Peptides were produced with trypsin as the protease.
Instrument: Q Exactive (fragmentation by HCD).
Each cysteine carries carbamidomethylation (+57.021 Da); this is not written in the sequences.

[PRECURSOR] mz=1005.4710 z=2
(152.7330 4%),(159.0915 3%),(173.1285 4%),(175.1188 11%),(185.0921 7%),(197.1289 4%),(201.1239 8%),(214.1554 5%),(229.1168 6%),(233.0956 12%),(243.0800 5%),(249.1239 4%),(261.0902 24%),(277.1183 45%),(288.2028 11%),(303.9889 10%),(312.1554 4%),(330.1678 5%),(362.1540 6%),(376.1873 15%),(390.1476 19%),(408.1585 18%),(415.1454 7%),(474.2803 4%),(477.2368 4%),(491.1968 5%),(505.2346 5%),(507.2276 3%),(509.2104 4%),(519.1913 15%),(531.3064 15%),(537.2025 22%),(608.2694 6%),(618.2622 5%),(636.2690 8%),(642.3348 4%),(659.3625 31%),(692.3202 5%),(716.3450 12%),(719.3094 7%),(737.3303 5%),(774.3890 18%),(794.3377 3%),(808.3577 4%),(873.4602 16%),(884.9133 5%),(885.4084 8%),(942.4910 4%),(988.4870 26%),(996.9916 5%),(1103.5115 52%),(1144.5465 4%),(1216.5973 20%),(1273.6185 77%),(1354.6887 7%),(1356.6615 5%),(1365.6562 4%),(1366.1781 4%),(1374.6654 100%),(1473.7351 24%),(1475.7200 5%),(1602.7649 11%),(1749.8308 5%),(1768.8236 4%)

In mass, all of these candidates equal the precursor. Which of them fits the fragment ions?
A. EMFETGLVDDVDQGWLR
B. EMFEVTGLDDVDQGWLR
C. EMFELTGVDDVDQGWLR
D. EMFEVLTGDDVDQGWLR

It's B: EMFEVTGLDDVDQGWLR. Matching b and y ions: 16 for A, 20 for B, 16 for C and 17 for D.

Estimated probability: 0.99
Fragment annotation: 175.1188 (y1), 288.2028 (y2), 474.2803 (y3), 531.3064 (y4), 659.3625 (y5), 774.3890 (y6), 873.4602 (y7), 988.4870 (y8), 1103.5115 (y9), 1216.5973 (y10), 1273.6185 (y11), 1374.6654 (y12), 1473.7351 (y13), 1602.7649 (y14), 1749.8308 (y15), 261.0902 (b2), 408.1585 (b3), 537.2025 (b4), 636.2690 (b5), 794.3377 (b7), 642.3348 (y5-NH3), 1356.6615 (y12-H2O), 243.0800 (b2-H2O), 390.1476 (b3-H2O), 519.1913 (b4-H2O), 618.2622 (b5-H2O), 719.3094 (b6-H2O), 233.0956 (a2), 509.2104 (a4), 173.1285 (int VT-CO), 201.1239 (int VT), 229.1168 (int EV), 249.1239 (int FE-CO), 277.1183 (int FE), 312.1554 (int EVT-H2O), 330.1678 (int EVT), 376.1873 (int FEV), 477.2368 (int FEVT), 507.2276 (int MFEV), 159.0915 (immonium W)